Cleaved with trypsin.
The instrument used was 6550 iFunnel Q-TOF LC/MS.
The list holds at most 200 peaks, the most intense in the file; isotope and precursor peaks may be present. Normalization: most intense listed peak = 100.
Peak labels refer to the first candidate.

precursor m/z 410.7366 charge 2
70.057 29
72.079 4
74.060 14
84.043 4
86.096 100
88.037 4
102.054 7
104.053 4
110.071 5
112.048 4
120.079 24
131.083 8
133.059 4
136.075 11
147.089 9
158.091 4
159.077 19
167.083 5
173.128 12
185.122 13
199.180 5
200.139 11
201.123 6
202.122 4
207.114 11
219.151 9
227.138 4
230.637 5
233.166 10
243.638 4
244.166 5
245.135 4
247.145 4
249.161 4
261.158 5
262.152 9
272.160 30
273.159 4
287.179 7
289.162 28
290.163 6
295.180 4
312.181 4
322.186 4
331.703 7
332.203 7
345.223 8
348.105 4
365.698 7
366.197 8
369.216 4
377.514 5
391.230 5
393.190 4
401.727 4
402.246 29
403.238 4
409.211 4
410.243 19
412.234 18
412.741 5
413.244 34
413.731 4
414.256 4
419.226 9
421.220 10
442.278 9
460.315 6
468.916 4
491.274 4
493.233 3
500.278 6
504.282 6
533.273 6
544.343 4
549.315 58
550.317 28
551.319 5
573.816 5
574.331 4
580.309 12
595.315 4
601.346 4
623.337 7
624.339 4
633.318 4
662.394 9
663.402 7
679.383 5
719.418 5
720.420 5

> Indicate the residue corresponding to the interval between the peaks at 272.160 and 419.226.
The gap is 147.066, which matches phenylalanine (F), residue mass 147.068.

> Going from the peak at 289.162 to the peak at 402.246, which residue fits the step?
Observed difference: 113.084. Matching residue: leucine or isoleucine (L/I). Residue mass: 113.084.

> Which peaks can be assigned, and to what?
289.162 is y3 | 402.246 is y4 | 549.315 is y5 | 662.394 is y6 | 331.703 is y6++ | 719.418 is y7 | 159.077 is b2 | 272.160 is b3 | 419.226 is b4 | 158.091 is y1-NH3 | 74.060 is a1 | 131.083 is a2 | 244.166 is a3 | 401.727 is precursor-H2O++ | 233.166 is IF-CO internal | 261.158 is IF internal | 86.096 is immonium L/I | 120.079 is immonium F | 290.163 is y3 M+1 | 550.317 is y5 M+1 | 551.319 is y5 M+2 | 663.402 is y6 M+1 | 720.420 is y7 M+1

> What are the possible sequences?
TGIFIGGR
Conf.: very likely, 95%
Not ruled out: none close

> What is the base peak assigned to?
m/z 86.096 represents immonium L/I, namely the immonium ion of leucine or isoleucine.

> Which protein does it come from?
NAD(P)-dependent methylene tetrahydromethanopterin dehydrogenase (mtdB, G4SX06), residues 62 to 69.